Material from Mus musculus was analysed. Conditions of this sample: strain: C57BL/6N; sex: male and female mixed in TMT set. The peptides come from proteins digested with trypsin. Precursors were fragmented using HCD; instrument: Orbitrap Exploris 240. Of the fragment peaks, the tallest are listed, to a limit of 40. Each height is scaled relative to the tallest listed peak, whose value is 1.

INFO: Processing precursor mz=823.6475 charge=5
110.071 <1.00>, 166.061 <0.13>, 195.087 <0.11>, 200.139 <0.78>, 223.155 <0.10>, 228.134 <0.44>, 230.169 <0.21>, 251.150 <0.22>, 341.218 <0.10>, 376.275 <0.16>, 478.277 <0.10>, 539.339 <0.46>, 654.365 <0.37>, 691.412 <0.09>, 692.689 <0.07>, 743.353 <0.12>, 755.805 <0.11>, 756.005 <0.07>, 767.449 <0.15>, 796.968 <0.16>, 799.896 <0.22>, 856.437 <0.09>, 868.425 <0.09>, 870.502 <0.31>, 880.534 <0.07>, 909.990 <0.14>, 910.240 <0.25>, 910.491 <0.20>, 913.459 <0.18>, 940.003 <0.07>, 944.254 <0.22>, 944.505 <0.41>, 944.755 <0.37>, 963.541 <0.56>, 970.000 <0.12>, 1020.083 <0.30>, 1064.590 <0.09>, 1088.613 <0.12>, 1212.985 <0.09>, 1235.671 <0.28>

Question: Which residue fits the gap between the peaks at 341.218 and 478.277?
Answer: They sit 137.059 apart, and that matches histidine (H) (residue mass 137.059).

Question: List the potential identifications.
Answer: NIIHGSDSVESAEK[+229.1629]EIHLWFK[+229.1629]PEELIDYK[+229.1629]
Reliability: very high, 99%
Other candidates: nothing close

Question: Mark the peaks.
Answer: 376.275: y1 +K[+229.1629] | 539.339: y2 +Y | 654.365: y3 +D | 767.449: y4 +I | 880.534: y5 +L | 1235.671: y8 +PEE | 796.968: y9++ +K[+229.1629] | 870.502: y10++ +F | 963.541: y11++ +W | 1020.083: y12++ +L | 1088.613: y13++ +H | 1064.590: y20+++ | 1212.985: y25+++ | 228.134: b2 +NI | 341.218: b3 +I | 478.277: b4 +H | 913.459: b15++ | 970.000: b16++ +I | 692.689: b17+++ +H | 200.139: a2 | 195.087: int HG | 223.155: int IH-CO | 251.150: int IH | 691.412: int WFK[+229.1629] | 110.071: imm. H | 230.169: cleaved tag

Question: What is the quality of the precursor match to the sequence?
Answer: The deviation from the calculated m/z of 823.6479 is -0.5 ppm.

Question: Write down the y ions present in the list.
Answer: y1, y2, y3, y4, y5, y8, y9, y10, y11, y12, y13, y20 and y25.

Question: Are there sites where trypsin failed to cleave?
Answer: Cleavage was missed after K14, for a total of 1.